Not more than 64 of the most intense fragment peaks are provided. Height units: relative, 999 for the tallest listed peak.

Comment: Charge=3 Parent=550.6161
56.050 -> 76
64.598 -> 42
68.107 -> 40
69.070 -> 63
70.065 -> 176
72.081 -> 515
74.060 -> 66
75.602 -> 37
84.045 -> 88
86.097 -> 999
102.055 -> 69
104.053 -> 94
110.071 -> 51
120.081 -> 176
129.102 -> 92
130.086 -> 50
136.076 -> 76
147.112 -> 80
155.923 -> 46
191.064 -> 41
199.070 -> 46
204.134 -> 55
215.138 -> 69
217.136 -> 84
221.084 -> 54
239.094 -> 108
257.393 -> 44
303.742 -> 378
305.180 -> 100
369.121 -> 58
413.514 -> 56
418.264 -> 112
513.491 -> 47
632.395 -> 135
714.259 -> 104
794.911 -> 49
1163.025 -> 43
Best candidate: MLDDDSEIVTIITGK (prob. 90%)
Chemical formula: C70H120N16O27S; Calculated mass: 1648.8230 Da; Mass error: +2.1 ppm; Intensity explained: 59%; Bonds covered: 5 of 14
Marked peaks: 72.081 is immonium V; 74.060 is y(1)^2; 84.045 is immonium E-H2O; 86.097 is immonium L/I; 102.055 is immonium E; 104.053 is immonium M; 129.102 is y(1)-H2O; 130.086 is y(1)-NH3; 147.112 is y(1); 204.134 is y(2); 215.138 is internal TI; 217.136 is a(2); 305.180 is y(3); 418.264 is y(4); 632.395 is y(6)

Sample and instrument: The sample material stems from Fructobacillus tropaeoli. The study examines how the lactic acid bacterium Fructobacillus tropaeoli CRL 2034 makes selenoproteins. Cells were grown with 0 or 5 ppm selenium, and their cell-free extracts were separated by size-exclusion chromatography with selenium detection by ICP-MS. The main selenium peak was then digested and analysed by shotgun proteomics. Experimental condition: strain: CRL 2034; material: cell-free extract; medium: MRSf; time: 24 h growth; extract: size-exclusion chromatography selenium peak fraction, trypsin digest. The enzyme used for digestion was trypsin. Acquired on Q Exactive HF with HCD.